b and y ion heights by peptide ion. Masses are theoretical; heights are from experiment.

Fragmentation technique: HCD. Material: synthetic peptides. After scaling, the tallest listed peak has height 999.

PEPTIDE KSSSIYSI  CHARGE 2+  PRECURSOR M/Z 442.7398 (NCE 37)
132.102=999 <y(1)>
216.134=89 <b(2)>
219.134=850 <y(2)>
303.166=75 <b(3)>
390.198=119 <b(4)>
503.282=388 <b(5)>
666.346=75 <b(6)>
753.378=15 <b(7)>

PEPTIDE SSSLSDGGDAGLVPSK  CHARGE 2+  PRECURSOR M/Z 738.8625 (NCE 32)
147.113=100 <y(1)>
175.071=60 <b(2)>
234.145=110 <y(2)>
262.103=110 <b(3)>
331.198=999 <y(3)>
375.187=20 <b(4)>
430.266=160 <y(4)>
462.219=20 <b(5)>
577.246=10 <b(6)>
600.372=50 <y(6)>
671.409=60 <y(7)>
786.436=30 <y(8)>
843.457=40 <y(9)>
900.479=150 <y(10)>
1015.505=140 <y(11)>
1047.459=20 <b(12)>
1102.537=300 <y(12)>
1215.622=30 <y(13)>
1302.654=10 <y(14)>

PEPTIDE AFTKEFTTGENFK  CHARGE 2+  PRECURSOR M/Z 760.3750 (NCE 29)
147.113=150 <y(1)>
219.113=350 <b(2)>
294.181=170 <y(2)>
320.160=190 <b(3)>
408.224=200 <y(3)>
448.255=70 <b(4)>
537.267=40 <y(4)>
577.298=290 <b(5)>
594.288=200 <y(5)>
600.798=450 <y(10) 2+>
651.322=729 <y(11) 2+>
687.322=20 <b(12) 2+>
695.336=310 <y(6)>
724.366=170 <b(6)>
724.856=170 <y(12) 2+>
796.384=470 <y(7)>
825.414=60 <b(7)>
926.462=90 <b(8)>
943.452=849 <y(8)>
983.483=20 <b(9)>
1072.495=999 <y(9)>
1112.526=80 <b(10)>
1200.589=220 <y(10)>
1226.569=110 <b(11)>
1301.637=220 <y(11)>
1373.637=50 <b(12)>